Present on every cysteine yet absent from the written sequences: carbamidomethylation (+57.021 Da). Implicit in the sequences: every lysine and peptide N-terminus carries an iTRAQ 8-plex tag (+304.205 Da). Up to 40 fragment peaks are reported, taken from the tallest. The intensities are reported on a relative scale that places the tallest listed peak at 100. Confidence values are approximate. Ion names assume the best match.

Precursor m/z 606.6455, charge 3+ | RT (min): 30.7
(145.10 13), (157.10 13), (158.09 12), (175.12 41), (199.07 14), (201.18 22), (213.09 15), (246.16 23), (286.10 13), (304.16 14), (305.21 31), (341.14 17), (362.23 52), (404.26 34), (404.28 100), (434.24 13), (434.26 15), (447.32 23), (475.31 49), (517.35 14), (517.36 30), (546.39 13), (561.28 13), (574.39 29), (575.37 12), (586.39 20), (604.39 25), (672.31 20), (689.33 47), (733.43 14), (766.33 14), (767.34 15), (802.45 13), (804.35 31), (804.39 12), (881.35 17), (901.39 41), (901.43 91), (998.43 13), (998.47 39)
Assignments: 158.09 y1-NH3, 175.12 y1, 246.16 y2, 305.21 whole tag, 341.14 internal-PDQ, 404.28 b1, 517.36 b2, 561.28 y4, 586.39 b3-H2O, 604.39 b3, 672.31 y5-NH3, 689.33 y5, 733.43 b4, 802.45 b5-H2O, 804.35 y6, 901.43 y7, 998.47 y8
Peptide call: VISESPPDQWEAR
Match confidence: 99%
Close rivals: none in contention
Monoisotopic mass: 1816.9262 Da | Precursor mass error: -6.4 ppm | Backbone bonds with an ion: 11 of 12 | Source protein: TOG domain-containing protein (GCN1, A0ABI7ZU50) | Residues: 1266-1278 | Observed mass: 1816.915 Da | Order not shown by the fragments: W10-E11

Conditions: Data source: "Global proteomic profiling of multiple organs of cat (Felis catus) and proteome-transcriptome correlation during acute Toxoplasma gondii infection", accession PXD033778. Organism of origin: Felis catus. Recorded for this sample: time: 7 days post-infection. Protein digestion was performed with trypsin. Spectra were acquired on TripleTOF 5600.